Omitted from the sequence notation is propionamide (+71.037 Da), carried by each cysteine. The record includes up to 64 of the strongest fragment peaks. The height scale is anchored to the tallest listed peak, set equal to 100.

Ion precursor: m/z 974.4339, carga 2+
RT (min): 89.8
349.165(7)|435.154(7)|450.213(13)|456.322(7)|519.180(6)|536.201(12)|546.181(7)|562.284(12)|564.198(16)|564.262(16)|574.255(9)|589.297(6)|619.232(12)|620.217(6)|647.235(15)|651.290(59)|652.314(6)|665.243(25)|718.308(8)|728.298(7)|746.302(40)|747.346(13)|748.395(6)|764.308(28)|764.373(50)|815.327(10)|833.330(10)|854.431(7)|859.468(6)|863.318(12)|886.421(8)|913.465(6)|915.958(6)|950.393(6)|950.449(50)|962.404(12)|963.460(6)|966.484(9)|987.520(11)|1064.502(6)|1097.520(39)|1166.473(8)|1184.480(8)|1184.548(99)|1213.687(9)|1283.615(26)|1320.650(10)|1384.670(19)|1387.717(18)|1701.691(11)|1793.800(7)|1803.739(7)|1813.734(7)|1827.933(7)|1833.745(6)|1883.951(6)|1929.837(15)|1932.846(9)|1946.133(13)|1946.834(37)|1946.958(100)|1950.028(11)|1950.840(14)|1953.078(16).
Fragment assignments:
y2	349.17
y3	450.21
y4	564.26
y5	651.29
y6	764.37
y7	950.45
y8	1097.52
y9	1184.55
y10	1283.62
y11	1384.67
b4	435.15
b5	564.20
b6	665.24
b7	764.31
b10	1184.48
y6-NH3	747.35
b5-H2O	546.18
b6-H2O	647.24
b7-H2O	746.30
b8-H2O	833.33
b10-H2O	1166.47
a5	536.20
Match: GDDFETVSFWLSNTCR [near certain]
Precursor error: +3.3 ppm
Explained intensity: 54%
Backbone bonds with an ion: 11 of 15
From protein: Unconventional myosin-Va (MYO5A, Q9Y4I1)
Position in protein: 1548-1563
Neutral mass: 1946.853 Da
Residues whose order the peaks leave open: G1-F4, C15-R16

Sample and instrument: The analysed material came from Homo sapiens. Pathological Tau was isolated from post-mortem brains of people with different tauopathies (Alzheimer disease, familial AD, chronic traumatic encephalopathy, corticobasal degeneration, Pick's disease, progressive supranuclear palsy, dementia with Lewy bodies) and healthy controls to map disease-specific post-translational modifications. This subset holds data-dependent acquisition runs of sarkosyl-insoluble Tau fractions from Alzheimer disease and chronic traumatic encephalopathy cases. The sample: material: cerebral cortex; clinical group: chronic traumatic encephalopathy; extract: sarkosyl-insoluble fraction. Digestion: trypsin. The instrument was timsTOF Pro.